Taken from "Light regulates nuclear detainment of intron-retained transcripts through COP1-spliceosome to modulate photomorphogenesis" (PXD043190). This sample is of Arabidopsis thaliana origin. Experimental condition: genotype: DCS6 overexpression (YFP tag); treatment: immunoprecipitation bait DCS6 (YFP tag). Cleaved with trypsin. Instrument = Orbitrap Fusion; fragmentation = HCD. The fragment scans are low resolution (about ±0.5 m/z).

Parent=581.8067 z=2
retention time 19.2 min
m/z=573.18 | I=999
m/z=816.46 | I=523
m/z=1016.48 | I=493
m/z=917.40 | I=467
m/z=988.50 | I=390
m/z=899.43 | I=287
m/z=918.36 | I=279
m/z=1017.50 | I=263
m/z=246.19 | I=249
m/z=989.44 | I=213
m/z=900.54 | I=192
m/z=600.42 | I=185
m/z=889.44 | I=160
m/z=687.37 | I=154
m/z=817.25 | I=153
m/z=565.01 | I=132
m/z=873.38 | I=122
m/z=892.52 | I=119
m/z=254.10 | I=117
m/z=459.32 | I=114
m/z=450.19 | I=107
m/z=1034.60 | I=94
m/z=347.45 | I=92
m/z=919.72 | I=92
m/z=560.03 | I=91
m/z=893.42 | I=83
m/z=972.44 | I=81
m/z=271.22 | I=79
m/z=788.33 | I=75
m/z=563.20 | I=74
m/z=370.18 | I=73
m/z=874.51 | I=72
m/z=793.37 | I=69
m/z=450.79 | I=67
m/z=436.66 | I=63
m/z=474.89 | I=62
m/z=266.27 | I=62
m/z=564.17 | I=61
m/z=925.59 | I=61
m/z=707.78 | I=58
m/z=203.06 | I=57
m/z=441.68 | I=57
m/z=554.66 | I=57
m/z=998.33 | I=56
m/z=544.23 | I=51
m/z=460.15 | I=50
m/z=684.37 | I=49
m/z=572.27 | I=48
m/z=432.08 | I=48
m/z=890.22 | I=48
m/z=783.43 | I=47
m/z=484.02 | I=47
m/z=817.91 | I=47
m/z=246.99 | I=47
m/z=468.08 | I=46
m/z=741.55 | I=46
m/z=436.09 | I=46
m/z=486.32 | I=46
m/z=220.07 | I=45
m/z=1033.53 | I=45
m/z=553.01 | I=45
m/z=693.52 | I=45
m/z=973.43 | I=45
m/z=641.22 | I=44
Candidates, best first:
#1 NRVTESETVK: 99%
Molecular formula: C47H83N15O19 | Calculated monoisotopic mass: 1161.5990 Da | Precursor mass error: -0.1 ppm | Intensity explained: 64% | Bonds covered: 7 of 9 | Order not fixed by the main ion series: N1-R2, T4-E5
Assigned peaks:
m/z=573.18 | I=999 | label=precursor-H2O++
m/z=816.46 | I=523 | label=b7
m/z=1016.48 | I=493 | label=b9
m/z=917.40 | I=467 | label=b8
m/z=988.50 | I=390 | label=a9
m/z=899.43 | I=287 | label=b8-H2O
m/z=918.36 | I=279 | label=b8 iso1
m/z=1017.50 | I=263 | label=b9 iso1
m/z=246.19 | I=249 | label=y2
m/z=989.44 | I=213 | label=unknown
m/z=900.54 | I=192 | label=b8-H2O iso1
m/z=600.42 | I=185 | label=b5
m/z=889.44 | I=160 | label=a8
m/z=687.37 | I=154 | label=b6
m/z=817.25 | I=153 | label=unknown
m/z=565.01 | I=132 | label=unknown
m/z=873.38 | I=122 | label=unknown
m/z=892.52 | I=119 | label=y8
m/z=254.10 | I=117 | label=b2-NH3
m/z=459.32 | I=114 | label=y4-NH3 or b8++
m/z=450.19 | I=107 | label=unknown
m/z=1034.60 | I=94 | label=unknown
m/z=347.45 | I=92 | label=unknown
m/z=919.72 | I=92 | label=unknown
m/z=560.03 | I=91 | label=unknown
m/z=893.42 | I=83 | label=y8 iso1
m/z=972.44 | I=81 | label=unknown
m/z=271.22 | I=79 | label=b2
m/z=788.33 | I=75 | label=unknown
m/z=563.20 | I=74 | label=unknown
m/z=370.18 | I=73 | label=b3
m/z=874.51 | I=72 | label=unknown
m/z=793.37 | I=69 | label=y7
m/z=450.79 | I=67 | label=unknown
m/z=436.66 | I=63 | label=unknown
m/z=474.89 | I=62 | label=unknown
m/z=266.27 | I=62 | label=unknown
m/z=564.17 | I=61 | label=unknown
m/z=925.59 | I=61 | label=unknown
m/z=707.78 | I=58 | label=unknown
m/z=203.06 | I=57 | label=unknown
m/z=441.68 | I=57 | label=unknown
m/z=554.66 | I=57 | label=unknown
m/z=998.33 | I=56 | label=unknown
m/z=544.23 | I=51 | label=unknown
m/z=460.15 | I=50 | label=unknown
m/z=684.37 | I=49 | label=unknown
m/z=572.27 | I=48 | label=unknown
m/z=432.08 | I=48 | label=unknown
m/z=890.22 | I=48 | label=unknown
m/z=783.43 | I=47 | label=unknown
m/z=484.02 | I=47 | label=unknown
m/z=817.91 | I=47 | label=unknown
m/z=246.99 | I=47 | label=unknown
m/z=468.08 | I=46 | label=unknown
m/z=741.55 | I=46 | label=unknown
m/z=436.09 | I=46 | label=unknown
m/z=486.32 | I=46 | label=unknown
m/z=220.07 | I=45 | label=unknown
m/z=1033.53 | I=45 | label=unknown
m/z=553.01 | I=45 | label=unknown
m/z=693.52 | I=45 | label=unknown
m/z=973.43 | I=45 | label=unknown
m/z=641.22 | I=44 | label=unknown